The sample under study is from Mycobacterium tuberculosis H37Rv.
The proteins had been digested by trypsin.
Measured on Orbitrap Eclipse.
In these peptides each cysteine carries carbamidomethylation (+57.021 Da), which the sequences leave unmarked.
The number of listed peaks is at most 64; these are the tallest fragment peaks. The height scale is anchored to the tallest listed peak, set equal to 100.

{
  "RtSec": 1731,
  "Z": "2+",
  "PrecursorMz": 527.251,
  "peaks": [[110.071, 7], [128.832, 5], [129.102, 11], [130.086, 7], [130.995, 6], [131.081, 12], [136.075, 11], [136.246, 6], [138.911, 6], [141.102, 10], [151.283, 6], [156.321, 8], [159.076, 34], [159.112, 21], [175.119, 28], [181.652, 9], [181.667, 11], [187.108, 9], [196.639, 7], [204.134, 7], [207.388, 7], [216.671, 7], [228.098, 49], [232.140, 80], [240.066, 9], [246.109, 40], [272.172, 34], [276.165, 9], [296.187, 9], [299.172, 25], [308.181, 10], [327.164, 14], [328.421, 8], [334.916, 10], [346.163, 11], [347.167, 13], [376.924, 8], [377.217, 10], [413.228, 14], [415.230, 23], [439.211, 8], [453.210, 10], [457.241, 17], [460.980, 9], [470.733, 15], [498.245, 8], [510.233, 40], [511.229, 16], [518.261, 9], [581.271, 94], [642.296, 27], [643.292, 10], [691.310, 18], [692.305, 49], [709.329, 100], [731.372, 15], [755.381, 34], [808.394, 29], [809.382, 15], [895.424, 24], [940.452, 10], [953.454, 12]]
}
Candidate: TGSVQAYDGR (prob. 0.99)
PTMs: none
Chemical formula: C43H68N14O17
Theoretical neutral mass: 1052.4887 Da
Share of listed intensity explained: 58%
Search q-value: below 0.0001
Protein: Probable gamma-glutamyltranspeptidase GgtB (Gamma-glutamyltransferase) (Glutamyl transpeptidase) (ggtB, P71750)
Species: Mycobacterium tuberculosis
Observed mass: 1052.487 Da
Residues the ladder does not order: T1-G2
Assignments:
131.081  a2
136.075  imm. Y
159.076  b2
159.112  int(SV-CO)
175.119  y1
187.108  int(SV)
228.098  b3-H2O
232.140  y2
246.109  b3
327.164  b4-H2O
346.163  y6-H2O 2+
347.167  y3
439.211  y8-H2O 2+
510.233  y4
581.271  y5
691.310  y6-H2O
692.305  y6-NH3
709.329  y6
808.394  y7
895.424  y8
Another precursor seems to contribute: LGQLNDHTR (2+, m/z 527.28): y2 276.165, b3 299.172, y3 413.228, y5 642.296, y6 755.381